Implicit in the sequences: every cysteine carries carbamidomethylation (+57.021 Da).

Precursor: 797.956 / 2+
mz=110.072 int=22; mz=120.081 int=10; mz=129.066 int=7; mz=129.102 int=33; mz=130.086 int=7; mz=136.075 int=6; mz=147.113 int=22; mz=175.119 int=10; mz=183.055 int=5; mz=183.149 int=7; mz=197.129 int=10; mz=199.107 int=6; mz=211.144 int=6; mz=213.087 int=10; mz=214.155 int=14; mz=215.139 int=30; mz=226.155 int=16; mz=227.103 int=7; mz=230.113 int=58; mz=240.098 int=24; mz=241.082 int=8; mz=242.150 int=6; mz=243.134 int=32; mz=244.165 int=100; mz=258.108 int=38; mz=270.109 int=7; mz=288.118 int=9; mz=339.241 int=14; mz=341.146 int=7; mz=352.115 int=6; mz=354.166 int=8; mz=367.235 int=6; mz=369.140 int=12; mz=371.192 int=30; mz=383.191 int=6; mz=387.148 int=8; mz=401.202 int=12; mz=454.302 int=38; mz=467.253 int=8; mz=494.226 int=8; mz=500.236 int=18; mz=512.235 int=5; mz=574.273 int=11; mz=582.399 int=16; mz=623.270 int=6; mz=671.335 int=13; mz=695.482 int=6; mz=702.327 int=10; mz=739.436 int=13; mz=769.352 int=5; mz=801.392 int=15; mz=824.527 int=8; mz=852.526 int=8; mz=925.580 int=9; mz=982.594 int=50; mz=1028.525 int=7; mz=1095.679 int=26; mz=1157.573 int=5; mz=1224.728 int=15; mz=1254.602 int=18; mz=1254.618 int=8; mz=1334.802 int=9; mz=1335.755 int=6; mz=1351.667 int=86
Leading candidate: IEQELGTEIKPIPK, 0.99
Formula: C72H123N17O23 | Share of listed intensity explained: 64% | Cleavages seen: 11 of 13 | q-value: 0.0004 | Measured neutral mass: 1593.897 Da
Assigned peaks: 244.17: y2, 230.11: internal-EQ-CO, 982.59: y9, 454.30: y4, 258.11: internal-EQ, 129.10: y1-H2O, 243.13: b2, 371.19: b3, 215.14: a2, 1095.68: y10, 240.10: internal-EQ-H2O, 147.11: y1, 500.24: b4, 582.40: y5, 226.16: y2-H2O, 1224.73: y11, 339.24: y3-H2O, 401.20: internal-ELGT, 369.14: internal-EQE-H2O, 925.58: y8, 288.12: internal-GTE, 354.17: b3-NH3, 387.15: internal-EQE, 824.53: y7, 183.15: internal-PI-CO, 270.11: internal-GTE-H2O, 130.09: y1-NH3, 695.48: y6, 211.14: internal-PI, 1335.76: y12-NH3

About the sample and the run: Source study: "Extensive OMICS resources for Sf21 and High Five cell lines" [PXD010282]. Organisms in this study: Spodoptera frugiperda and Trichoplusia ni. Conditions of this sample: strain: Sf21; material: cells; extract: tryptic peptides, high pH reversed-phase prefractionated; method: MaxQuant Andromeda peak list, HCD FTMS. Peptides were produced with trypsin as the protease. Multiply charged fragments may be listed at their singly charged m/z, since the data were charge-deconvoluted.